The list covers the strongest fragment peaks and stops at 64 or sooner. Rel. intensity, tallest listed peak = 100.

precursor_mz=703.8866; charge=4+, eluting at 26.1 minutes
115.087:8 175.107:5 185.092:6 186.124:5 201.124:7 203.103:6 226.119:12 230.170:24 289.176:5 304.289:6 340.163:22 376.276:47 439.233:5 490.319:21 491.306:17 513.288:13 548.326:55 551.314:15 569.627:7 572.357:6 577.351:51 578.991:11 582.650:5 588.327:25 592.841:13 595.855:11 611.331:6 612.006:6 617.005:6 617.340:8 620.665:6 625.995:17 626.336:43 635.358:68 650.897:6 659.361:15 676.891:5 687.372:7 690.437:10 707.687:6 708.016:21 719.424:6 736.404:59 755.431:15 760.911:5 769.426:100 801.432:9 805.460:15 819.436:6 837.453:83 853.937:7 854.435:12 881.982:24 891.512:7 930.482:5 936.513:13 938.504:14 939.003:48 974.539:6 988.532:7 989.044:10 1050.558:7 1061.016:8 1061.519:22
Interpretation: [TMT6plex]-TLQFTAHRPAGQPQNVTTSGDK[TMT6plex] [99%]
PTMs: a TMT 6/10/11-plex tag on the N-terminus and a TMT 6/10/11-plex tag on K22
Chemical formula: C116[13C]8H200N34[15N]2O38
Theoretical neutral mass: 2811.5033 Da
Matched intensity: 69%
Bond coverage: 14 of 21
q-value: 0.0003
Source protein: ADP-ribosylation factor GTPase-activating protein 1 (Arfgap1, Q62848)
Taxon: Rattus norvegicus
Measured neutral mass: 2811.517 Da
Stretches of unproven order: T1-Q3, T5-A6, H7-R8, P9-A10, G11-Q12, P13-Q14
Peaks accounted for: int. TT-CO (175.107) | int. TT-H2O (185.092) | int. VT (201.124) | int. TT (203.103) | int. QP (226.119) | cleaved tag (230.170) | int. PQN (340.163) | y1 (376.276) | int. PQNV (439.233) | y2 (491.306) | b12^3+ (513.288) | y3 (548.326) | b3 (572.357) | b14^3+ (588.327) | b8^2+ (592.841) | y4-H2O (617.340) | b15^3+ (626.336) | y4 (635.358) | b16^3+ (659.361) | b10^2+ (676.891) | b4 (719.424) | y5 (736.404) | b12-NH3^2+ (760.911) | b12^2+ (769.426) | y6-H2O (819.436) | y6 (837.453) | b14^2+ (881.982) | b6 (891.512) | b15-NH3^2+ (930.482) | y7 (936.513) | b15^2+ (939.003) | b16^2+ (988.532) | y8 (1050.558)

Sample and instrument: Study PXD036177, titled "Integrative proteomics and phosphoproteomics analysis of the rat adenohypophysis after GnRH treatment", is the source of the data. Origin (species): Rattus norvegicus. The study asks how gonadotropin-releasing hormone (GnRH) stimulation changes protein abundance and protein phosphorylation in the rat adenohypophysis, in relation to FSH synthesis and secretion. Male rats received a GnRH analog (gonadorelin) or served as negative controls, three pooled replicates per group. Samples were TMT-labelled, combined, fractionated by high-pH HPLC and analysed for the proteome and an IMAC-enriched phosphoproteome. Sample details: material: adenohypophysis; multiplexed conditions: negative control and GnRH (gonadorelin) treated. Digest: trypsin. MS2 spectra: HCD, acquired on Q Exactive HF.